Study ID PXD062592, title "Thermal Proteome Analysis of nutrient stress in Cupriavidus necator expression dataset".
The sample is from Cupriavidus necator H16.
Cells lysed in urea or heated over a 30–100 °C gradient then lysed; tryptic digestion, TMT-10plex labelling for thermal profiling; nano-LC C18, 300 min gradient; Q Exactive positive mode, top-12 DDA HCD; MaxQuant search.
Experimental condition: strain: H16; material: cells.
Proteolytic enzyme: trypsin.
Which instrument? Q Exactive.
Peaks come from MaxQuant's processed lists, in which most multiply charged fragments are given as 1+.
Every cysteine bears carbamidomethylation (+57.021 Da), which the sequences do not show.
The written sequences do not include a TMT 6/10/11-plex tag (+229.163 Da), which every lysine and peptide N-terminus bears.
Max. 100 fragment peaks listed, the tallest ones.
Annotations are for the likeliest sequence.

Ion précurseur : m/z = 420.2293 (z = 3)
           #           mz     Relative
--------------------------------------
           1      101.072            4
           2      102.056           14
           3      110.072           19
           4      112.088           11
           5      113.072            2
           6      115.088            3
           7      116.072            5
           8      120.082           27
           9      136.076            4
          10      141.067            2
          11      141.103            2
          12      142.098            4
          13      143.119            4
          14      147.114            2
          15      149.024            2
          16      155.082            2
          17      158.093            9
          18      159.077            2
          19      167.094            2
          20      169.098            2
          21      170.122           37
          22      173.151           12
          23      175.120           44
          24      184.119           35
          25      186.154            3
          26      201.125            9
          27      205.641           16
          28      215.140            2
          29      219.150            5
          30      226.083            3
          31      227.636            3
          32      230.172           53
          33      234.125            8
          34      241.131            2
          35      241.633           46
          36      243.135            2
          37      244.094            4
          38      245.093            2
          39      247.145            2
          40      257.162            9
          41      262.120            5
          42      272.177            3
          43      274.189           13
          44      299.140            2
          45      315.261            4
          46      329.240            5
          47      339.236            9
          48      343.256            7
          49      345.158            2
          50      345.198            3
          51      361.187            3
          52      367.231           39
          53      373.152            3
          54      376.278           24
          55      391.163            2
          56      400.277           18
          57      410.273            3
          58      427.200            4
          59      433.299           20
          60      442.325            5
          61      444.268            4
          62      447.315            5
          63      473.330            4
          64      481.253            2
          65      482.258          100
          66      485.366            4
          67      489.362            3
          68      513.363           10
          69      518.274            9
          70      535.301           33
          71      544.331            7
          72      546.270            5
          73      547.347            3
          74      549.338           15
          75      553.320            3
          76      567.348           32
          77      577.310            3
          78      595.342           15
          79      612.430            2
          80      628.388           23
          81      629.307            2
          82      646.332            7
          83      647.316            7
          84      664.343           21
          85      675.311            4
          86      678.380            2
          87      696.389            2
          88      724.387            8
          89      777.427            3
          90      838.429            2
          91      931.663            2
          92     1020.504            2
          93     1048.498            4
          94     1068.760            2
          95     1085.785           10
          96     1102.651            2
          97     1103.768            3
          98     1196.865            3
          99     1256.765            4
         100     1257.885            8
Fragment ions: b2 482.258; cleaved tag 230.172; b2++ 241.633; y1 175.120; b1 367.231; b1++ 184.119; y4 535.301; a3 567.348; imm(F) 120.082; y5 664.343; imm(H) 110.072; b3 595.342; imm(E) 102.056; y2 274.189; imm(R-NH3) 112.088; y2-NH3 257.162; y1-NH3 158.093; a1 339.236; y4-NH3 518.274; b4 724.387; int. NF-CO 234.125; y5-H2O 646.332; y5-NH3 647.316; int. NF 262.120; int. FV-CO 219.150; int. EN 244.094; y6 777.427; int. ENF-H2O 373.152; int. EN-H2O 226.083; int. NFV 361.187; int. ENF 391.163; b5 838.429; int. LE-CO 215.140; int. FV 247.145; int. LE 243.135; a4 696.389
Peptide call: HDLENFVR (0.99)
PTMs: only the fixed ones
Precursor error: -0.6 ppm
Share of listed intensity explained: 62%
Bonds covered: 7 of 7
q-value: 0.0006
From protein: Methylenetetrahydrofolate reductase (metF, Q0KF23)
Protein's organism: Cupriavidus necator